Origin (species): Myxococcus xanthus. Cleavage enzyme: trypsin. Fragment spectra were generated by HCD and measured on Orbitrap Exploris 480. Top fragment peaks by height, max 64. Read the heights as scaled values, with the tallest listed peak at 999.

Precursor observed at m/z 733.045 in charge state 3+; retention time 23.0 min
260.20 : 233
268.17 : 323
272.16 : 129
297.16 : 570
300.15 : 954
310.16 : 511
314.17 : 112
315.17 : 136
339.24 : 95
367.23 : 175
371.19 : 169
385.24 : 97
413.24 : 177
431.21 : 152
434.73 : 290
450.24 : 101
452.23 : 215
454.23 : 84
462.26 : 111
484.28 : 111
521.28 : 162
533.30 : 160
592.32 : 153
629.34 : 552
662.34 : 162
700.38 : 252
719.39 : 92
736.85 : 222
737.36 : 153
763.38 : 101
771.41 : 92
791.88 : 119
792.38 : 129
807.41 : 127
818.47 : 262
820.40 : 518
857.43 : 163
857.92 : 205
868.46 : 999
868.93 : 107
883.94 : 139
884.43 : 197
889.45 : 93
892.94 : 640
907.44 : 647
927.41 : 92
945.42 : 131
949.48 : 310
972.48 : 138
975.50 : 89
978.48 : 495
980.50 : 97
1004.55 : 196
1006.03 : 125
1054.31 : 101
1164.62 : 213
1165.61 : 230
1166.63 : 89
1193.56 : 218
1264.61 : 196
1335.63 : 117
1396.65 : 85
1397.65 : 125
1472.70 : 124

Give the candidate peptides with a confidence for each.
GELIAIQHAASQASGTEASDLK, probability 99%

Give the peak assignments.
y2 at 260.20, a3 at 272.16, b3 at 300.15, a4 at 385.24, b4 at 413.24, int(AIQH) at 450.24, y4 at 462.26, b5 at 484.28, y5 at 533.30, y6 at 662.34, y15²⁺ at 736.85, y7 at 763.38, y16-H2O²⁺ at 791.88, y16-NH3²⁺ at 792.38, y8 at 820.40, y17²⁺ at 857.43, y18-H2O²⁺ at 883.94, y18-NH3²⁺ at 884.43, y18²⁺ at 892.94, y9 at 907.44, y19²⁺ at 949.48, y10 at 978.48, b10 at 1004.55, y20²⁺ at 1006.03, y12 at 1193.56, y13 at 1264.61, y14 at 1335.63, y15 at 1472.70